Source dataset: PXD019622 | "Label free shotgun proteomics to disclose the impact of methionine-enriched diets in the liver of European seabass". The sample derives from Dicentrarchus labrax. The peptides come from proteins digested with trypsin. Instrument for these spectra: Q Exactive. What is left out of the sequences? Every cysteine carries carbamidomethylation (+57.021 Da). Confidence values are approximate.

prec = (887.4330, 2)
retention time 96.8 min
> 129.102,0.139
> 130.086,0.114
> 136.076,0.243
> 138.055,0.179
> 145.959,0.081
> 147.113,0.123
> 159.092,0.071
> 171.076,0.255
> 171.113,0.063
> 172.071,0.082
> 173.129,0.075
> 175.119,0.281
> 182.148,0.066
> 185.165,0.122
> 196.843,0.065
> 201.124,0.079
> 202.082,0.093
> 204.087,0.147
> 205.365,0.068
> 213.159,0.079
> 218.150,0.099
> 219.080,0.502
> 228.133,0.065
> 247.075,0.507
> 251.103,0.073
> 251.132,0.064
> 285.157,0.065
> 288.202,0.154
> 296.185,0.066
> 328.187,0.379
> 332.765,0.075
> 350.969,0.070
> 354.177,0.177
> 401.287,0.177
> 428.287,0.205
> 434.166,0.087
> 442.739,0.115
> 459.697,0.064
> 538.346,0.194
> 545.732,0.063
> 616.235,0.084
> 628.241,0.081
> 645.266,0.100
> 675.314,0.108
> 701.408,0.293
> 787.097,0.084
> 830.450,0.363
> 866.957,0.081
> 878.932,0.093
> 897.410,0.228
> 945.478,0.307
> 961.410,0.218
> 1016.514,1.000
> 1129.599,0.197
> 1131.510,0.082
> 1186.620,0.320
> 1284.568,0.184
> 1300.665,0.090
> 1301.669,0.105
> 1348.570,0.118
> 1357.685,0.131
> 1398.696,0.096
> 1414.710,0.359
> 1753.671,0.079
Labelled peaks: 175.119 [y1 +R], 288.202 [y2 +I], 401.287 [y3 +I], 538.346 [y4 +H], 701.408 [y5 +Y], 830.450 [y6 +E], 945.478 [y7 +D], 1016.514 [y8 +A], 1129.599 [y9 +I], 1186.620 [y10 +G], 1300.665 [y11 +N], 1357.685 [y12 +G], 1414.710 [y13 +G], 247.075 [b2 +DM], 645.266 [b7], 628.241 [b7-17], 219.080 [a2], 171.113 [internal LG], 172.071 [internal GN], 228.133 [internal LGG], 285.157 [internal NGI], 136.076 [imm Y], 1301.669 [y11 iso1]
Leading candidate: DMLGGNGIADEYHIIR
Match confidence: 99%
Other candidates: none found
Mods: none | Monoisotopic mass: 1772.8516 Da | Bonds covered: 14 of 15 | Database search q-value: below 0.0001 | Species: Dicentrarchus labrax | Precursor neutral mass: 1772.851 Da | Residues the ladder does not order: D1-M2